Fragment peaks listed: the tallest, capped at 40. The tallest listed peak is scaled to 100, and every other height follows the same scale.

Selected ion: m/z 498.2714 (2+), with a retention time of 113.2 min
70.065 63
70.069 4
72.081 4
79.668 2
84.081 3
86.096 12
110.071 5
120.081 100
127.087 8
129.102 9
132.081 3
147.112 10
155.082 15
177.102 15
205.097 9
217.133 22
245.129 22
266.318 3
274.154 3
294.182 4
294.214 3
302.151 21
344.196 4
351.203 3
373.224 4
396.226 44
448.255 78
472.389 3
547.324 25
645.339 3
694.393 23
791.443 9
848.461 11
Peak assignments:
ion	m/z
F immonium	120.081
y4	448.255
P immonium	70.065
y7++	396.226
y5	547.324
y6	694.393
internal PF-CO	217.133
internal PF	245.129
b3	302.151
internal GP	155.082
a2	177.102
y8	848.461
y1	147.112
b2	205.097
y7	791.443
y1-H2O	129.102
internal GP-CO	127.087
y2	294.182
V immonium	72.081
internal PFV	344.196
K-NH3 immonium	84.081
b6	645.339
y3	351.203
a3	274.154
First choice: FGPFVPGFK (prob. 0.99)
Modifications: none
Calculated monoisotopic mass: 994.5276 Da
Precursor error: +0.6 ppm
Explained intensity: 93%
Backbone bonds with an ion: 8 of 8
From protein: Probable ornithine aminotransferase, mitochondrial (oatr-1, Q18040)
Protein positions: 178-186
Precursor neutral mass: 994.528 Da
Order taken from the database: none

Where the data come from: This sample is of Caenorhabditis elegans origin. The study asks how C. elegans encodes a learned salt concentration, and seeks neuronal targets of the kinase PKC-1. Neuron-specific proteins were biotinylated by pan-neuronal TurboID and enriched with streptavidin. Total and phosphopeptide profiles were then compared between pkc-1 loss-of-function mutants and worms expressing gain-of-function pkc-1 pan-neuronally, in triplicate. Conditions of this sample: material: whole animals, neuronal proteins labelled by TurboID; genotype: pkc-1(nj3) loss of function; pan-neuronal TurboID; time: young adult; extract: streptavidin-enriched proteins, total peptides. Protease used: trypsin. The mass spectrometer used was Q Exactive HF, with HCD as the fragmentation method.